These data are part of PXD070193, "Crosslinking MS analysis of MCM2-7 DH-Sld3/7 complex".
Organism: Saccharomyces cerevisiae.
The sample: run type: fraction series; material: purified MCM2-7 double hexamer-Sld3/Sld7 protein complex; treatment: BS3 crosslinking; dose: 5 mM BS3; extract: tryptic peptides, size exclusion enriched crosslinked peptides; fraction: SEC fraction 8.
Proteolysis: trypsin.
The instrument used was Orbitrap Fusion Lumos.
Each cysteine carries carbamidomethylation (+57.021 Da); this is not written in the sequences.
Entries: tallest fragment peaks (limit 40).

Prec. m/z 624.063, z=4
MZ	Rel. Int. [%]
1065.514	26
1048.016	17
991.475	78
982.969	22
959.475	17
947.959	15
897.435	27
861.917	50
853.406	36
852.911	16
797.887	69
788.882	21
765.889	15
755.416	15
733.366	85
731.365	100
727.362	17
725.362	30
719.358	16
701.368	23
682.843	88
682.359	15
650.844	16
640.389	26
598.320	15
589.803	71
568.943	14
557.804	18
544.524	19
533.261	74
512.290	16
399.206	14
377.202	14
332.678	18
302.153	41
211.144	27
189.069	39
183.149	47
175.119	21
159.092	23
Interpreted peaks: 175.119 is y1, 640.389 is y5, 755.416 is y6, 1065.514 is y8, 533.261 is y8^2, 589.803 is y9^2, 682.843 is y10^2, 733.366 is y11^2, 797.887 is y12^2, 861.917 is y13^2, 897.435 is y14^2, 947.959 is y15^2, 991.475 is y16^2, 1048.016 is y17^2, 731.365 is y18^3, 189.069 is b2, 302.153 is b3, 399.206 is b4, 512.290 is b5, 557.804 is y9-CH4SO^2, 650.844 is y10-CH4SO^2, 701.368 is y11-CH4SO^2, 765.889 is y12-CH4SO^2, 788.882 is y12-H2O^2, 852.911 is y13-H2O^2, 853.406 is y13-NH3^2, 959.475 is y16-CH4SO^2, 982.969 is y16-NH3^2, 682.359 is b7-H2O, 183.149 is int IP-CO, 211.144 is int IP, 598.320 is int PLSTAQ, 159.092 is Imm-W
Top hit: MGIPLSTAQETWLYM[Oxidation]DHSIKR
Assignment confidence: 0.99
Not ruled out: -
PTMs: oxidation on M15
Theoretical neutral mass: 2492.2192 Da
Intensity explained: 90%
Bond coverage: 15 of 20
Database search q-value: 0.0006
Source protein: Cell division control protein 45 (CDC45, Q08032)
Position in protein: 366-386
Taxon: Saccharomyces cerevisiae
Precursor neutral mass: 2492.223 Da
Residues the ladder does not order: M1-G2, Y14-M15, H17-K20